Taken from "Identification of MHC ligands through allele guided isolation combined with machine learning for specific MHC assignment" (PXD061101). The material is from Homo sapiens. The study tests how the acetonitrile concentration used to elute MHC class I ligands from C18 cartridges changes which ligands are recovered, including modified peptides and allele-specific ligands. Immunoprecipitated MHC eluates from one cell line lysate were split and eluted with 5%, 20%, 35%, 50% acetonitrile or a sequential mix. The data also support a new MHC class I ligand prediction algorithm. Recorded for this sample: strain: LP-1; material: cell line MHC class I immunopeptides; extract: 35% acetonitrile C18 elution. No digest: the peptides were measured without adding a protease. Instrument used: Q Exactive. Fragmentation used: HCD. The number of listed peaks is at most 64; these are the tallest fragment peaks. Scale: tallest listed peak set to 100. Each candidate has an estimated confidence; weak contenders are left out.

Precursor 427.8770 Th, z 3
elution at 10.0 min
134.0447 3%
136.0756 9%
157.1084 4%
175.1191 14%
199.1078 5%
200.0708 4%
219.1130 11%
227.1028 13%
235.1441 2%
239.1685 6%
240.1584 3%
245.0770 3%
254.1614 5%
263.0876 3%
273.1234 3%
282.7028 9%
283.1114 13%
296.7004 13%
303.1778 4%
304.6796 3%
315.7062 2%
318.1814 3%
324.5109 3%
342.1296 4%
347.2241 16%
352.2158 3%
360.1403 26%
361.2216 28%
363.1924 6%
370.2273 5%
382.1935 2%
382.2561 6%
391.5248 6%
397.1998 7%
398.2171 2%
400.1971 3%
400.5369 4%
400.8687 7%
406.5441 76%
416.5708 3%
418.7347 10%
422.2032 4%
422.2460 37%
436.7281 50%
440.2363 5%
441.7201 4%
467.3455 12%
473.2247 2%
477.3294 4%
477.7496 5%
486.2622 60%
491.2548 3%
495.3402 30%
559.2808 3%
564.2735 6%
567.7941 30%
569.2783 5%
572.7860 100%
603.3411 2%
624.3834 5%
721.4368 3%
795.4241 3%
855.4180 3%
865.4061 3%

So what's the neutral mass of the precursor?
The m/z less the proton mass (1.00728), all multiplied by 3, is 1280.609 Da.

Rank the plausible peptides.
M[Oxidation]YVFREHQR
Match confidence: very high
Could also be: -

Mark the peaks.
136.0756 [imm Y], 157.1084 [y1-H2O], 175.1191 [y1], 283.1114 [a2], 303.1778 [y2], 324.5109 [y7(3+)], 363.1924 [y5(2+)], 406.5441 [prec-CH4SO(3+)], 422.2032 [prec-NH3(3+)], 436.7281 [y6(2+)], 440.2363 [y3], 477.7496 [y7-NH3(2+)], 486.2622 [y7(2+)], 559.2808 [y8-NH3(2+)], 567.7941 [y8(2+)], 569.2783 [y4], 855.4180 [y6-NH3]